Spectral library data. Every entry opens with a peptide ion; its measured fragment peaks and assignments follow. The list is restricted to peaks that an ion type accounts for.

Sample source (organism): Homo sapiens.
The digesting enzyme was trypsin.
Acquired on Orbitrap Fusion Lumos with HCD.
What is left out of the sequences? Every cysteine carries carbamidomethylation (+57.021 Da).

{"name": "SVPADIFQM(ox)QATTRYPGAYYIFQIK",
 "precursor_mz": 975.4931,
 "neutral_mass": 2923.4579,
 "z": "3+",
 "ms2": [[159.1124, 55, "a2"], [169.0966, 18, "b2-H2O"], [187.1071, 15, "b2"], [284.1236, 100, "internal PAD"], [318.1440, 12, "internal YPG"], [397.2073, 43, "internal PADI"], [535.3232, 27, "y4"], [544.2762, 15, "internal PADIF"], [672.3375, 12, "internal PADIFQ"], [759.9063, 11, "y12^2"], [860.9567, 20, "y14^2"], [896.4724, 13, "y15^2"], [896.9725, 20, "y15^2+i"], [913.4573, 90, "y23^3"], [960.5030, 22, "y16^2"], [1002.0208, 12, "y17-CH4SO^2"], [1034.0204, 27, "y17^2"], [1034.5198, 50, "y17^2+i"], [1066.0513, 17, "y18-CH4SO^2"], [1089.5359, 16, "y18-NH3^2"], [1098.0503, 30, "y18^2"], [1098.5482, 60, "y18^2+i"], [1139.5828, 30, "y19-CH4SO^2"], [1171.5834, 71, "y19^2"], [1199.6447, 32, "y10"], [1228.1251, 26, "y20^2"], [1253.6407, 19, "y21-CH4SO^2"], [1285.6379, 27, "y21^2"], [1286.1394, 56, "y21^2+i"], [1321.1626, 22, "y22^2"], [1321.6581, 46, "y22^2+i"], [1337.6902, 17, "y23-CH4SO^2"], [1338.1855, 34, "y23-CH4SO^2+i"], [1369.6815, 53, "y23^2"]]}
Match confidence: confident, 99%